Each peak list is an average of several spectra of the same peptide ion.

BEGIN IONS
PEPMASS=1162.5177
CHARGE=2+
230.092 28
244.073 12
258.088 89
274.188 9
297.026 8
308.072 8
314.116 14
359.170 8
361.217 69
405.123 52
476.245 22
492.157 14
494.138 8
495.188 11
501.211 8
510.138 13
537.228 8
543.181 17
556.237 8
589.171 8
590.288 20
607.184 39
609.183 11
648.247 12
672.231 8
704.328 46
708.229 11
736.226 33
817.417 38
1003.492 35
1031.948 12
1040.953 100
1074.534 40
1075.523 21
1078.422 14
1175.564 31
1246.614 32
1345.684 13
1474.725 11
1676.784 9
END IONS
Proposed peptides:
* SGVPC(+57.02)M(+15.99)SDEVATAWLNNN(+0.98)SVR 0.98
Modifications: carbamidomethylation on C5, oxidation on M6 and deamidation on N18; Formula: C95H150N28O36S2; Monoisotopic mass: 2323.0209 Da; Share of listed intensity explained: 84%; Stretches of unproven order: S1-V3, P4-C5, S7-D8, A11-T12, V20-R21
Marked peaks: 230.092 is int PC(+57.02)-CO, 258.088 is int PC(+57.02), 274.188 is y2+, 308.072 is int C(+57.02)M(+15.99), 359.170 is int TAW, 361.217 is y3+, 405.123 is int PC(+57.02)M(+15.99), 476.245 is y4+, 492.157 is int PC(+57.02)M(+15.99)S, 501.211 is b5+, 510.138 is int C(+57.02)M(+15.99)SD, 590.288 is y5+, 607.184 is int PC(+57.02)M(+15.99)SD, 648.247 is b6+, 704.328 is y6+, 736.226 is int PC(+57.02)M(+15.99)SDE, 817.417 is y7+, 1003.492 is y8+, 1031.948 is y18-H2O++, 1040.953 is y18++, 1074.534 is y9+, 1075.523 is y9+ isotope, 1078.422 is b10+, 1246.614 is y11+, 1345.684 is y12+, 1474.725 is y13+, 1676.784 is y15+

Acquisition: The biological source of the sample is Zea mays. Fragmentation by CID.